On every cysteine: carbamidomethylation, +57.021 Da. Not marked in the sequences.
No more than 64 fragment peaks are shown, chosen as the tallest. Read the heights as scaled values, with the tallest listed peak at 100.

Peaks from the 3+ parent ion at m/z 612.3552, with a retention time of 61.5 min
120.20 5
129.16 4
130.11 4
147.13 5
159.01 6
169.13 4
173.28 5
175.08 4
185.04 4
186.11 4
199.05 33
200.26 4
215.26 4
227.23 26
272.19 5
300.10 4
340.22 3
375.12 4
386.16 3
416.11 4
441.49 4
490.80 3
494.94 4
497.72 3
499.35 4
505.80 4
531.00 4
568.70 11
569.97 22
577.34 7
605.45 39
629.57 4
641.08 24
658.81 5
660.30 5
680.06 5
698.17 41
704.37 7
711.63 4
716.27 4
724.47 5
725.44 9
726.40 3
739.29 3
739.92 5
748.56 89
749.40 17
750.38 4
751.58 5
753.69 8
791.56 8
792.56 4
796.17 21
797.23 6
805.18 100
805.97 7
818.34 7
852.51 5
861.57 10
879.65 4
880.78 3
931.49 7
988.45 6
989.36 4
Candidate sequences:
1) LLLTNAAGSLRPEIGPGR | 99%
Chemical formula: C80H139N25O24
Calculated mass: 1834.0425 Da
Precursor error: +0.7 ppm
Share of listed intensity explained: 66%
Backbone bonds with an ion: 12 of 17
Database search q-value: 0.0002
Precursor neutral mass: 1834.044 Da
Order not shown by the fragments: G8-R11, P12-E13, P16-G17
Annotated peaks:
805.18: y16++
748.56: y15++
698.17: y14++
605.45: y12++
199.05: a2
227.23: b2
641.08: y13++
569.97: y11++
796.17: y16-H2O++
568.70: y17-H2O+++
861.57: y17++
725.44: y7
753.69: b15++
499.35: y5
175.08: y1
386.16: y4
340.22: b3
726.40: y7 M+1

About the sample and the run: Sample organism: Methylorubrum extorquens PA1. Sample details: strain: PA1; material: bacterial cells. The proteins were cleaved with trypsin. Instrument used: Orbitrap Fusion. Fragmentation used: HCD. MS2 resolution: low (0.5 m/z tolerance).